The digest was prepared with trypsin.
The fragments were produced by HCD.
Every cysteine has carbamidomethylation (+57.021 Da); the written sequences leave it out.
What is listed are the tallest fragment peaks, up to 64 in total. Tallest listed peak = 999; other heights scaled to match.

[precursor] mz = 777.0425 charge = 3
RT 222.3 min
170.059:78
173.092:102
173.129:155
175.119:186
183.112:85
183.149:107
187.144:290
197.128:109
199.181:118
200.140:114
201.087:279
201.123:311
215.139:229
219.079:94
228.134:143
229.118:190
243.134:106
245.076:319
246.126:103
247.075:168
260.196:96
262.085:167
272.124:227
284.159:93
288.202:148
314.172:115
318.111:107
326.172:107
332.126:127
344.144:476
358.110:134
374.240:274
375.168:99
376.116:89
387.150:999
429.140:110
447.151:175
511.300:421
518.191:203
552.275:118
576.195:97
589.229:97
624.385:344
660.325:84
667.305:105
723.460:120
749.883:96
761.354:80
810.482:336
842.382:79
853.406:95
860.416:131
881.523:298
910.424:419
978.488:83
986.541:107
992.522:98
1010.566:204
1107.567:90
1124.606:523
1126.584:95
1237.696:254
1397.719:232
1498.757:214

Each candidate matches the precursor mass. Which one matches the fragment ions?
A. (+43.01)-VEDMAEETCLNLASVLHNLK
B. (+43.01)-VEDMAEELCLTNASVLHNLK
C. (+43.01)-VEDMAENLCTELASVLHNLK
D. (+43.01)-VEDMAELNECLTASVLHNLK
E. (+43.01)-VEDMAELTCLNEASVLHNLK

E, that is, (+43.01)-VEDMAELTCLNEASVLHNLK.

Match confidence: high
Labelled peaks:
173.092 → AE-CO internal
187.144 → LT-CO internal
197.128 → LT-H2O internal
200.140 → LN-CO internal
201.087 → AE internal
215.139 → LT internal
219.079 → DM-CO internal
228.134 → LN internal
243.134 → EL internal
245.076 → ED internal
247.075 → DM internal
260.196 → y2
262.085 → TC internal
272.124 → b2
314.172 → AEL internal
318.111 → DMA internal
332.126 → MAE internal
374.240 → y3
375.168 → LTC internal
376.116 → EDM internal
387.150 → b3
447.151 → EDMA internal
511.300 → y4
518.191 → b4
589.229 → b5
624.385 → y5
723.460 → y6
749.883 → y13^2+
810.482 → y7
881.523 → y8
1010.566 → y9
1107.567 → y10-NH3
1124.606 → y10
1237.696 → y11
1397.719 → y12
1498.757 → y13